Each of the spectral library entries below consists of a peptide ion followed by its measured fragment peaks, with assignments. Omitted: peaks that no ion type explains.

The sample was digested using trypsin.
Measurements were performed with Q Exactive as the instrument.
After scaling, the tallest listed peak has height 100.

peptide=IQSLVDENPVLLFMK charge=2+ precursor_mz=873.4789
```text
{120.081, 36} imm. F
{129.103, 31} y1-H2O
{130.086, 8} y1-NH3
{147.113, 18} y1
{201.124, 39} int SL
{216.099, 9} int QS
{225.124, 43} b2-NH3
{242.150, 100} b2
{300.193, 10} int SLV
{311.172, 45} b3-H2O
{329.183, 62} b3
{344.147, 10} int VDE
{424.257, 10} y7²⁺
{425.223, 39} y3
{428.248, 11} int QSLV
{538.307, 15} y4
{847.514, 16} y7
{961.555, 13} y8
{1090.594, 13} y9
{1205.626, 52} y10
{1206.627, 68} y10 M+1
{1304.691, 37} y11
{1305.701, 51} y11 M+1
{1504.824, 71} y13
```
P(correct): 99%

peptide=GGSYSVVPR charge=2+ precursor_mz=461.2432
```text
{70.066, 34} imm. P
{72.081, 47} imm. V
{136.076, 100} imm. Y
{175.119, 26} y1
{202.083, 4} b3
{272.171, 8} y2
{371.239, 7} y3
{470.309, 13} y4
{557.340, 38} y5
{720.395, 6} y6
```
P(correct): 99%

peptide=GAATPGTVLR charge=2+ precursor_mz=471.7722
```text
{70.066, 26} imm. P
{72.081, 36} imm. V
{74.061, 7} imm. T
{86.097, 100} imm. L/I
{101.071, 13} a2
{127.087, 3} int PG-CO
{129.066, 17} b2
{131.082, 13} int GT-CO
{145.097, 3} int AT-CO
{155.081, 5} int PG
{159.076, 10} int GT
{173.091, 4} int AT
{173.128, 4} int TV-CO
{175.119, 10} y1
{185.165, 12} int VL-CO
{200.103, 15} b3
{201.123, 11} int TV
{213.159, 3} int VL
{256.128, 5} int TPG
{301.151, 9} b4
{321.700, 11} y6²⁺
{372.229, 3} y7²⁺
{545.339, 6} y5
{642.392, 42} y6
```
P(correct): 98%

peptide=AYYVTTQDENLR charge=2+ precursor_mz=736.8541
```text
{175.119, 6} y1
{207.113, 51} a2
{235.109, 58} b2
{235.144, 30} int YV-CO
{263.139, 7} int YV
{398.171, 31} b3
{531.287, 28} y4
{646.320, 15} y5
{875.422, 39} y7
{976.477, 100} y8
{1075.532, 32} y9
{1238.591, 15} y10
```
P(correct): 99%

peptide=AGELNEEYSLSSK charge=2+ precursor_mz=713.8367
```text
{101.071, 8} a2
{102.055, 44} imm. E
{129.066, 62} b2
{129.102, 9} y1-H2O
{147.112, 9} y1
{187.071, 27} int GE
{215.139, 6} int EL-CO
{228.134, 5} int LN
{230.113, 6} a3
{234.143, 14} y2
{243.132, 6} int EL
{258.108, 100} b3
{300.155, 6} int GEL
{321.176, 56} y3
{343.196, 5} a4
{355.125, 7} int NEE-H2O
{371.191, 7} b4
{373.137, 5} int NEE
{434.257, 8} y4
{468.207, 15} b5-NH3
{521.289, 31} y5
{597.249, 8} b6-NH3
{684.354, 30} y6
{813.396, 42} y7
{942.434, 28} y8
{1039.451, 7} y9-NH3
{1056.479, 63} y9
{1169.558, 18} y10
```
P(correct): 99%